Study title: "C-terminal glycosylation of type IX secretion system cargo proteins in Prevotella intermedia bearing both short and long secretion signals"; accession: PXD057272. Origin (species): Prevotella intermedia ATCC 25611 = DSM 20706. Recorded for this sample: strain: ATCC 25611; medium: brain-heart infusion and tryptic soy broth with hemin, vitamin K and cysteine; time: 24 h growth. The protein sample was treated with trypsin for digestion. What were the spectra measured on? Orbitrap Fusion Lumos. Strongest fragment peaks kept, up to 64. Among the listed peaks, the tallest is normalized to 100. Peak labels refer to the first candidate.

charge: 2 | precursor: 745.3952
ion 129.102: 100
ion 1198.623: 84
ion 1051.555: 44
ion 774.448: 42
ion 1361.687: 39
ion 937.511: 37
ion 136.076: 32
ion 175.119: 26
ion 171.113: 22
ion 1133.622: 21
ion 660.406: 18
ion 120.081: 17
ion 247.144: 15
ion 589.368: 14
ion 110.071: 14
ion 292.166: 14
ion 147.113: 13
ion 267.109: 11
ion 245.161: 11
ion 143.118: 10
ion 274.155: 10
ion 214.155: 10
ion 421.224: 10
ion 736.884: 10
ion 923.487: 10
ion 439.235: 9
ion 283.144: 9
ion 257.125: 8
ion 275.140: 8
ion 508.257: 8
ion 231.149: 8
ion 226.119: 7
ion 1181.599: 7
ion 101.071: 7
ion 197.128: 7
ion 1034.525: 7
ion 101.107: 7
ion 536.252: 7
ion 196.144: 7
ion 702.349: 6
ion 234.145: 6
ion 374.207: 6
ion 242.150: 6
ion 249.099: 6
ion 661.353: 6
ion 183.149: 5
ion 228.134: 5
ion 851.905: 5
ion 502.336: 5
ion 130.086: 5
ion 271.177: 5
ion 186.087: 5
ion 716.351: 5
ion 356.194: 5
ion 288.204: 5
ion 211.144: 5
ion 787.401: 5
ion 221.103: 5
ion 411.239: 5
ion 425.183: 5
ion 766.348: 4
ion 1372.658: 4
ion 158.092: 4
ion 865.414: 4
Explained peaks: 101.11 -> a1, 120.08 -> F immonium, 136.08 -> Y immonium, 158.09 -> y1-NH3, 175.12 -> y1, 186.09 -> internal-NA, 271.18 -> y2-NH3, 274.16 -> b2-H2O, 275.14 -> b2-NH3, 288.20 -> y2, 292.17 -> b2, 411.24 -> a3, 421.22 -> b3-H2O, 425.18 -> internal-YFN, 439.24 -> b3, 502.34 -> y4, 536.25 -> b4-NH3, 589.37 -> y5, 660.41 -> y6, 736.88 -> precursor-NH3 2+, 774.45 -> y7, 937.51 -> y8, 1034.53 -> y9-NH3, 1051.56 -> y9, 1181.60 -> y10-NH3, 1198.62 -> y10, 1361.69 -> y11
Candidates, best first:
1. KYFNYNASTILR: secure
Calculated mass: 1488.7725 Da
Precursor error: +2.2 ppm
Matched intensity: 55%
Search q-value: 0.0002
Stretches of unproven order: T9-I10